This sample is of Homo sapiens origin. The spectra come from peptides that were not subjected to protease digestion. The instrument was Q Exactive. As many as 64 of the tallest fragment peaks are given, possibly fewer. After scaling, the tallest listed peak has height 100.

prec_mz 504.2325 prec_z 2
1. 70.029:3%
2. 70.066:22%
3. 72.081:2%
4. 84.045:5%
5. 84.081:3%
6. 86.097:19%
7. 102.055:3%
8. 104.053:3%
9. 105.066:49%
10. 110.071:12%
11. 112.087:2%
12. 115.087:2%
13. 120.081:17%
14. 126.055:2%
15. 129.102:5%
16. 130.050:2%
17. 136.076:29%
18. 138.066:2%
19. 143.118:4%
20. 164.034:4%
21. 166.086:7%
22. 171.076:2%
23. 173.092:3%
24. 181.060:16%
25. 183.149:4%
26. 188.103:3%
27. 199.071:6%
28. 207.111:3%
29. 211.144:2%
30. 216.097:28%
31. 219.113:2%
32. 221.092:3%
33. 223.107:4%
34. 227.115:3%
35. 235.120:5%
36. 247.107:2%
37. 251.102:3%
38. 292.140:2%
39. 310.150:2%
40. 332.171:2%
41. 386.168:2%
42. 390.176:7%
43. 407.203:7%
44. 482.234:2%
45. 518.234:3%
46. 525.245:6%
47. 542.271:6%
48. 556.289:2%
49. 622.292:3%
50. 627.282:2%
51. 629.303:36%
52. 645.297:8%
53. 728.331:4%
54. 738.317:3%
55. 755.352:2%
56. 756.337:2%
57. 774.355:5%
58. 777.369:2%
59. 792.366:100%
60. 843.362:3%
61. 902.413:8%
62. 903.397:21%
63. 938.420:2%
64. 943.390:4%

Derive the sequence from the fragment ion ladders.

Precursor at m/z 504.2325 and 2+, hence neutral mass 1006.450 Da.

We read the y series from the C-terminus, starting from water plus a proton (19.018):
y1 166.086: +147.068 = F
y2 223.107: +57.021 = G
y3 386.168: +163.061 = Y
y4 542.271: +156.103 = R
y5 629.303: +87.032 = S
y6 792.366: +163.063 = Y
Going from the last y ion to the whole peptide (MH+): 215.09 = a gap (could be N + T, or Q + S, in either order)

b series read N-terminus first; origin at a proton (1.007):
b2 216.097: +215.090 = a gap (could be N + T, or Q + S, in either order)
b 622.292: +406.195 = a stretch of undetermined residues
What remains between the final b ion and the whole peptide (MH+, less water)? 367.16 = a stretch of undetermined residues

These singly charged ions give only part of the sequence: [gap 215.090]YSRYGF.

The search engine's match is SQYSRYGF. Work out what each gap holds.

215.090 = SQ (calculated 215.091)
The peptide's calculated mass is 1006.451 Da.

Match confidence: 99%
Ion assignments: 84.045 is imm. Q-NH3, 112.087 is imm. R-NH3, 120.081 is imm. F, 136.076 is imm. Y, 166.086 is y1, 188.103 is a2, 199.071 is b2-NH3, 216.097 is b2, 221.092 is int. YG, 223.107 is y2, 251.102 is int. YS, 386.168 is y3, 407.203 is int. YSR, 525.245 is y4-NH3, 542.271 is y4, 622.292 is b5, 629.303 is y5, 774.355 is y6-H2O, 792.366 is y6, 902.413 is y7-H2O, 903.397 is y7-NH3